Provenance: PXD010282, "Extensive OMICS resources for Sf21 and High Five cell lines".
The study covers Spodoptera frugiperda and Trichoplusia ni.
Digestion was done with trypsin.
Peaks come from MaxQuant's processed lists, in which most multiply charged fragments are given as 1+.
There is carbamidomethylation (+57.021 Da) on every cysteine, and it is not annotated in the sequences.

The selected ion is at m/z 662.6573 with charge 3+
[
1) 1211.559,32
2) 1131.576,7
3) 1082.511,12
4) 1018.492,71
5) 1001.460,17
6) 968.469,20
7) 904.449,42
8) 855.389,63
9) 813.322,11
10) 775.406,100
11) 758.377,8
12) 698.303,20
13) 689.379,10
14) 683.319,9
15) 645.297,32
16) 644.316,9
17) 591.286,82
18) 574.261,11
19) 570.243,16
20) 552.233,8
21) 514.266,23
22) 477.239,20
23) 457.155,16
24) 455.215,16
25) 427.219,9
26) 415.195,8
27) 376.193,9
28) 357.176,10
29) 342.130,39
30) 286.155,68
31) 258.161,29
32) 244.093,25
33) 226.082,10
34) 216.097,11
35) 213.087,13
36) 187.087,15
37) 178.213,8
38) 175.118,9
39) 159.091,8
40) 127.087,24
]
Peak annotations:
y1: 175.118
y3: 376.193
y4: 477.239
y5: 591.286
y7: 775.406
y8: 904.449
y9: 1018.492
y10: 1131.576
b2: 286.155
b4: 514.266
b7: 855.389
b8: 968.469
b9: 1082.511
b10: 1211.559
y5-NH3: 574.261
y6-H2O: 644.316
y6-NH3: 645.297
y7-NH3: 758.377
y9-NH3: 1001.460
a2: 258.161
int DP: 213.087
int NT: 216.097
int NE-H2O: 226.082
int NE: 244.093
int PN(deam)E: 342.130
int EIN: 357.176
int WLD: 415.195
int PN(deam)EI: 455.215
int DPN(deam)E: 457.155
int PN(deam)EINE: 698.303
W immonium: 159.091
Candidate peptides:
- VWLDPN(deam)EINEIANTNSR (fairly high)
Mods: deamidation on N6 | Molecular formula: C85H132N24O31 | Precursor error: +0.5 ppm | Explained intensity: 88% | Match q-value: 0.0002 | Order not fixed by the main ion series: V1-W2, L3-D4, P5-E7, I11-A12, N15-S16